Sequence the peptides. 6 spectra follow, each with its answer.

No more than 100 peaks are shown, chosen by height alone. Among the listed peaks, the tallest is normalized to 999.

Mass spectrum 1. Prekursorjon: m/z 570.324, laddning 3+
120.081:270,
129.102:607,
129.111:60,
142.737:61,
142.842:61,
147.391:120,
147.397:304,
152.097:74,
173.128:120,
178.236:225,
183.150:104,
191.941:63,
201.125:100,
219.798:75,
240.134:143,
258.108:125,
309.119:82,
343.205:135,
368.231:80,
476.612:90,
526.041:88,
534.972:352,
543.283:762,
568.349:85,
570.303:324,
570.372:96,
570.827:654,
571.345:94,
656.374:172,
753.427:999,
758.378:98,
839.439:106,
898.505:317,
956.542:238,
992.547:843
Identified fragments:
ion	m/z
y(7)	753.427
y(10)	992.547
y(5)	543.283
b(10)	956.542
y(6)	656.374
int(PAA)	240.134
y(3)	343.205
b(3)-H2O	258.108
int(IS-CO)	173.128
int(IS)	201.125
int(KPAA)	368.231
First choice: SSTISLKPAAPLAEAPR
Probability correct: 0.90
Bonds covered: 5 of 16; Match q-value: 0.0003; Taxon: Trichoplusia ni

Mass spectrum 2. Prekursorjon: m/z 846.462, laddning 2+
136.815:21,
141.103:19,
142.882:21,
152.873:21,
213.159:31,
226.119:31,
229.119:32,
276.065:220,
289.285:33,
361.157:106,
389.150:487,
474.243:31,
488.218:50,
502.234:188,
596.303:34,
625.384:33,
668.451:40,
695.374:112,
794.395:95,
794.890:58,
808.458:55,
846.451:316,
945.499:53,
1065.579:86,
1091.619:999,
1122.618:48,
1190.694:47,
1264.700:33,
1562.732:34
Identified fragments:
ion	m/z
y(10)	1091.619
b(3)	389.150
b(2)	276.065
b(4)	502.234
a(3)	361.157
y(11)	1190.694
int(PAAVEQ)	596.303
int(DI)	229.119
a(4)	474.243
int(LV)	213.159
First choice: C[Carbamidomethyl]DILVPAAVEQVIHK
Probability correct: 0.90
Bonds covered: 4 of 14; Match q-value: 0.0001; Taxon: Trichoplusia ni

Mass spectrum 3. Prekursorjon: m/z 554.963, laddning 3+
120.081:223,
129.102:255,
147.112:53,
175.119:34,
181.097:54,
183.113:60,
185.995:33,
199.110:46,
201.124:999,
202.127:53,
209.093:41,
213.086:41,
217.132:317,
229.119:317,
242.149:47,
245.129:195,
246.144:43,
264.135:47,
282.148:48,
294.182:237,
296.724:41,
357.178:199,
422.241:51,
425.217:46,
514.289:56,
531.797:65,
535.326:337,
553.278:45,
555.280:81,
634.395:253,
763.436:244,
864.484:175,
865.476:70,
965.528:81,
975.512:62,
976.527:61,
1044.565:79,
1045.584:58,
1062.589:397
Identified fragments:
ion	m/z
a(2)	201.124
y(9)	1062.589
y(4)	535.326
b(2)	229.119
int(PF-CO)	217.132
y(1)-H2O	129.102
y(5)	634.395
y(6)	763.436
y(2)	294.182
F immonium	120.081
b(3)	357.178
int(PF)	245.129
y(7)	864.484
y(8)	965.528
y(9)-H2O	1044.565
y(9)^2+	531.797
int(PT-H2O)	181.097
a(2) isotope	202.127
y(1)	147.112
y(3)	422.241
int(LQ)	242.149
int(PT)	199.110
First choice: DLQPFPTTEVLQFK
Probability correct: 0.99
Bonds covered: 11 of 13; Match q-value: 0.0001; Taxon: Trichoplusia ni

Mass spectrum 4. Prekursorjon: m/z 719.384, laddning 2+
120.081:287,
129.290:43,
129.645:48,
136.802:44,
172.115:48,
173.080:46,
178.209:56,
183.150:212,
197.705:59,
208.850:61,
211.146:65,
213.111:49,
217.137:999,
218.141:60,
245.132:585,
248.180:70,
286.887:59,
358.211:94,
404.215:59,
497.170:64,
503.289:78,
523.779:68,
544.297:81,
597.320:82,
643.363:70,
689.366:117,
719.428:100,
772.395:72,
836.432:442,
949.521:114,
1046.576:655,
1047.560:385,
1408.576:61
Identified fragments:
ion	m/z
a(2)	217.137
y(8)	1046.576
b(2)	245.132
y(6)	836.432
F immonium	120.081
int(PI-CO)	183.150
y(5)	689.366
y(7)	949.521
int(LFP)	358.211
y(9)^2+	597.320
int(PIFW)	544.297
y(4)	503.289
int(PIFWV)	643.363
y(8)^2+	523.779
int(PI)	211.146
a(2) isotope	218.141
y(3)	404.215
First choice: MLFPIFWVEQK
Probability correct: 0.99
Bonds covered: 7 of 10; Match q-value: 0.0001; Taxon: Trichoplusia ni

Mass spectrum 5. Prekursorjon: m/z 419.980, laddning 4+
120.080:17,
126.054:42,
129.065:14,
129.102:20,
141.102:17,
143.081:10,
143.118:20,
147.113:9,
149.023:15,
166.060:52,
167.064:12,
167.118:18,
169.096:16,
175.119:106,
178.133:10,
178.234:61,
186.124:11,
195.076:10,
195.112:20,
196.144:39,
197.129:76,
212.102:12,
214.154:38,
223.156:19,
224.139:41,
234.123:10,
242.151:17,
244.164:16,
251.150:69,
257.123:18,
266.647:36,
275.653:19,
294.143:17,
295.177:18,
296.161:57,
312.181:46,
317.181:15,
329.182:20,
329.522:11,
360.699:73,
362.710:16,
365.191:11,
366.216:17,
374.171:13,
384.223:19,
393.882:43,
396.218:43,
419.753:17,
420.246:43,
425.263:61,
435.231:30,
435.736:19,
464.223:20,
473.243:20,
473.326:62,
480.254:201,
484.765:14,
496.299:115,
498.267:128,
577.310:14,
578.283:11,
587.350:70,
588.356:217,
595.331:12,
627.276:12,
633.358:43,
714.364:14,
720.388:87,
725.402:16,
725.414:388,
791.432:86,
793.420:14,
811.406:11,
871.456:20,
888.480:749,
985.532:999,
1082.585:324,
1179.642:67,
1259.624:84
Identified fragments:
ion	m/z
y(9)	985.532
y(8)	888.480
y(10)	1082.585
b(5)-H2O	480.254
b(5)	498.267
y(4)	496.299
y(1)	175.119
y(6)	720.388
y(7)	791.432
y(6)^2+	360.699
int(LH)	251.150
y(11)	1179.642
y(3)	425.263
b(3)-NH3	296.161
y(2)	312.181
y(11)^3+	393.882
y(5)	633.358
y(7)^2+	396.218
b(2)-H2O	224.139
a(2)	214.154
y(9)^3+	329.182
int(PP)	195.112
y(8)-NH3	871.456
int(PASHA)	464.223
int(LH-CO)	223.156
b(4)	384.223
int(PP-CO)	167.118
int(AAN)	257.123
b(3)-H2O	295.177
b(2)	242.151
b(4)-H2O	366.216
int(PA-CO)	141.102
int(PA)	169.096
y(5)^2+	317.181
b(6)-H2O	577.310
y(9)-NH3^2+	484.765
int(NP)	212.102
int(AA)	143.081
First choice: QLAANPPPPASHALHR
Probability correct: 0.99
Bonds covered: 13 of 15; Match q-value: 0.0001; Taxon: Trichoplusia ni

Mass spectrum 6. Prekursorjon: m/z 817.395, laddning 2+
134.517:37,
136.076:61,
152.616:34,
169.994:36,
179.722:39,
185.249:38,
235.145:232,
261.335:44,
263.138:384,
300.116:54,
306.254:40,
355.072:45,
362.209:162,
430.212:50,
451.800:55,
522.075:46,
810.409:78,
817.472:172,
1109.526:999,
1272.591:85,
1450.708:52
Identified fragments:
ion	m/z
y(11)	1109.526
b(2)	263.138
a(2)	235.145
b(3)	362.209
y(12)	1272.591
y(8)	810.409
Y immonium	136.076
First choice: VYVYPSDGAVSASYR
Probability correct: 0.90
Bonds covered: 4 of 14; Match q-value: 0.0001; Taxon: Trichoplusia ni

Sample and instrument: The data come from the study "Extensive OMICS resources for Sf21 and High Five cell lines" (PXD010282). Species listed for the study: Spodoptera frugiperda and Trichoplusia ni. Proteolysis was carried out with trypsin. Fragments with a clear isotope pattern were recalculated as singly charged ions.